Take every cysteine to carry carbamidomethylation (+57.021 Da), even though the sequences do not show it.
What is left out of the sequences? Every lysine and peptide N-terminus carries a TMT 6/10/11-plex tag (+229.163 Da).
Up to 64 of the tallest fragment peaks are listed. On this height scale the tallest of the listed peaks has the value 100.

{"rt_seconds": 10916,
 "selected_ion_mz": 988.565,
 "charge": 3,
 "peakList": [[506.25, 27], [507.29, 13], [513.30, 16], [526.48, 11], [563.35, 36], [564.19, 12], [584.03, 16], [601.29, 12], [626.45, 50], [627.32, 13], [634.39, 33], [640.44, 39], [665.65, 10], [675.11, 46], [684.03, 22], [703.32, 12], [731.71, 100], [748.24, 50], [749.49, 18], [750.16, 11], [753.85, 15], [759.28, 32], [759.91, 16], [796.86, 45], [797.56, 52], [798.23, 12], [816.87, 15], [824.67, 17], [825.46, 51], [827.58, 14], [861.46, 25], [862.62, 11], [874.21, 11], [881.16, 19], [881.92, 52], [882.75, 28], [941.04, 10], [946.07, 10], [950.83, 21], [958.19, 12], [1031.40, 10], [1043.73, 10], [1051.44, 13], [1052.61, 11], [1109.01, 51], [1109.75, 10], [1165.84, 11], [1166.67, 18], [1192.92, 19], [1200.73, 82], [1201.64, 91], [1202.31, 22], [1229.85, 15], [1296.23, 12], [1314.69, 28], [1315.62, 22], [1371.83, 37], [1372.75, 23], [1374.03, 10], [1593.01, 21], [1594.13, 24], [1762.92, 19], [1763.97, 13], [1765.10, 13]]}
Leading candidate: LVALPNLTDLSLIGNPIEINAGPAYR
Estimated probability: 99%
Other possibilities: none found
Modified residues: only the fixed ones; Calculated monoisotopic mass: 2962.6694 Da; Explained intensity: 55%; Backbone bonds with an ion: 14 of 25; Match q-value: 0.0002; Protein match: Dynein axonemal light chain 1 (PAPYR_10547, A0ABQ8U8J6); Position in protein: 133-158; Order taken from the database: L1-A3, P5-T8, P16-E18, P23-R26
Fragment matches:
mz,ion
506.25,y4
563.35,y5
634.39,y6
748.24,y7
861.46,y8
1200.73,y11
1314.69,y12
1371.83,y13
513.30,b3
626.45,b4
526.48,b8^2+
1166.67,b9
584.03,b9^2+
640.44,b10^2+
684.03,b11^2+
1593.01,b13
796.86,b13^2+
825.46,b14^2+
1109.01,b19^2+
1165.84,b20^2+
1201.64,b21^2+
1229.85,b22^2+
564.19,y5 iso1
627.32,b4 iso1
862.62,y8 iso1
1315.62,y12 iso1
1372.75,y13 iso1
1594.13,b13 iso1

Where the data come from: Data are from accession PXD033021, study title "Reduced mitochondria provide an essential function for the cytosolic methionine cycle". The origin of the sample is Paratrimastix pyriformis. Recorded for this sample: material: cells; tmt channels: differential centrifugation subcellular fractions (LOPIT). Protein digestion was performed with trypsin. The spectra come from Orbitrap Fusion, and fragmentation was by CID. The fragment scans are low resolution (about ±0.5 m/z).